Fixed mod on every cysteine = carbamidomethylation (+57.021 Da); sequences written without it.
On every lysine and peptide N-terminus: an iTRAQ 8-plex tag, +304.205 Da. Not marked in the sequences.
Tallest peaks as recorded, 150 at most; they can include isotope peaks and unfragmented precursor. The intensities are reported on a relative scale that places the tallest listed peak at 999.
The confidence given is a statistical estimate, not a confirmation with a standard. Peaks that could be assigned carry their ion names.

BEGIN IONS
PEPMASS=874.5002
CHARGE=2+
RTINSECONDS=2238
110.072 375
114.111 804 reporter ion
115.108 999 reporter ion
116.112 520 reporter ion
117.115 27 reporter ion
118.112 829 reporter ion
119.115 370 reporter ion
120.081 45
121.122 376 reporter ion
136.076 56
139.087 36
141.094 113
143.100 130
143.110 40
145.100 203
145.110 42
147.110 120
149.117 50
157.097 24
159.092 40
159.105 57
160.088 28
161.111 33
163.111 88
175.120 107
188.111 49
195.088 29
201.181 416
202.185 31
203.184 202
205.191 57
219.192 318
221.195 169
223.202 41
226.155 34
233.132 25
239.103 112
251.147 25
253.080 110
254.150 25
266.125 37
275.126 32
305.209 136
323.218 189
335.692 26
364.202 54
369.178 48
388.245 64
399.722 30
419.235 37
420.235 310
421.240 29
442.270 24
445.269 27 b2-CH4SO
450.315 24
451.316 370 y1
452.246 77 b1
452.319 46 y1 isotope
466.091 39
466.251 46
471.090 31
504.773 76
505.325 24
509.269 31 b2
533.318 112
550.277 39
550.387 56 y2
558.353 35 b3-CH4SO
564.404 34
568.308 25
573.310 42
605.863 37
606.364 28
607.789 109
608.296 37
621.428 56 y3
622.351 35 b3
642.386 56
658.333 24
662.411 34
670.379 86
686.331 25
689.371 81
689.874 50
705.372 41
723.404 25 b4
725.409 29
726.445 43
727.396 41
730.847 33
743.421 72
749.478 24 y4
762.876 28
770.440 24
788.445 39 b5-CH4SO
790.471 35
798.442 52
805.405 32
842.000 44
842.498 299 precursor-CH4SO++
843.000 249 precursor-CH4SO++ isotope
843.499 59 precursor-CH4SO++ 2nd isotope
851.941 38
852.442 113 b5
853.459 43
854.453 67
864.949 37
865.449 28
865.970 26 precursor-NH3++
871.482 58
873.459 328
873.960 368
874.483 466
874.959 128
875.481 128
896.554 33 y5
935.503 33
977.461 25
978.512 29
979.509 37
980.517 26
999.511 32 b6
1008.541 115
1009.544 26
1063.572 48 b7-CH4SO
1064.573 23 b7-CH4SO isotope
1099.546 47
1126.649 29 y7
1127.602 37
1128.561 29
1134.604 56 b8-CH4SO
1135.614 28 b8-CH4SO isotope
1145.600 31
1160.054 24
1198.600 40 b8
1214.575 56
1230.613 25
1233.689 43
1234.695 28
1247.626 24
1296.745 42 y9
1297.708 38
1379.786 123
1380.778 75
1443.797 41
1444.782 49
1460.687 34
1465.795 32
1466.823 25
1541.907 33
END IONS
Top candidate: M(ox)GLTEFQAVK
Assignment confidence: 90%
Calculated monoisotopic mass: 1746.9800 Da | Explained intensity: 40% | Bond coverage: 9 of 9 | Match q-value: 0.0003 | Precursor neutral mass: 1746.986 Da

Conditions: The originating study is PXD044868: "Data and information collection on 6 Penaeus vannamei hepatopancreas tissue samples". The sample derives from Penaeus vannamei. Sample conditions: material: hepatopancreas; treatment: white spot syndrome virus infection; time: 12 h post infection. The proteins underwent trypsin digestion. MS used: Q Exactive HF.